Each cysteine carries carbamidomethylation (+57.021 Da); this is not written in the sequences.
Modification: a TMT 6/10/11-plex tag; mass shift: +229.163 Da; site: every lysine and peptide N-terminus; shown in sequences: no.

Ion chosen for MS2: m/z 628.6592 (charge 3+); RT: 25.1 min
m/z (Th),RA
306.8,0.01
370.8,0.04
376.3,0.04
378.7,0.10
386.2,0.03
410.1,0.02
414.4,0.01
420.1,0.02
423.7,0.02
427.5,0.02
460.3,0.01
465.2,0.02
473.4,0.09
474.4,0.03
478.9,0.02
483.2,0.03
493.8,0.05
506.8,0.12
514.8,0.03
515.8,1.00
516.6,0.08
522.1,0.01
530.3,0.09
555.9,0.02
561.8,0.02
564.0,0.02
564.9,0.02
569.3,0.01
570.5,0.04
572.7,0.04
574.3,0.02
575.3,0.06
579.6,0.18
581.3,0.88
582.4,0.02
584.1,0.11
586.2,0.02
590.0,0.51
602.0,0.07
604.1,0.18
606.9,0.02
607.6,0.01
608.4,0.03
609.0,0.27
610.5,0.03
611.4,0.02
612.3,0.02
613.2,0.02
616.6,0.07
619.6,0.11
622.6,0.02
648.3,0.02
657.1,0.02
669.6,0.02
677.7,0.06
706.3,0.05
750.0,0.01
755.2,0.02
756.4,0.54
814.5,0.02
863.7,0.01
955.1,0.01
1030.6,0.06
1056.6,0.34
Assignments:
m/z 515.8: b7-H3PO4++
m/z 756.4: y5+
m/z 604.1: b8-H2O++
m/z 378.7: y5++
m/z 473.4: y2+
m/z 530.3: y3+
m/z 1030.6: b7-H3PO4+
m/z 376.3: y1+
m/z 483.2: b2+
m/z 386.2: b1+
m/z 555.9: b7-H2O++
Proposed sequence: RPESFTT[Phospho]PEGPK (prob. 90%); else RPESFT[Phospho]TPEGPK (prob. 5%)
These differ only in where the modification sits.
PTMs: phosphorylation on T7 | Molecular formula: C75[13C]8H133N18[15N]2O27P | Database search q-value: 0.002 | Protein's organism: Homo sapiens | Measured neutral mass: 1882.956 Da | Order not shown by the fragments: E3-T7, P8-E9

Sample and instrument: Derived from Homo sapiens. Recorded for this sample: strain: HEK293T; material: cells; extract: phosphopeptide enrichment (Fe-NTA); fraction: 5. Digested with trypsin. The mass spectrometer used was Orbitrap Fusion Lumos, with CID as the fragmentation method. Fragment m/z values are accurate only to about 0.5.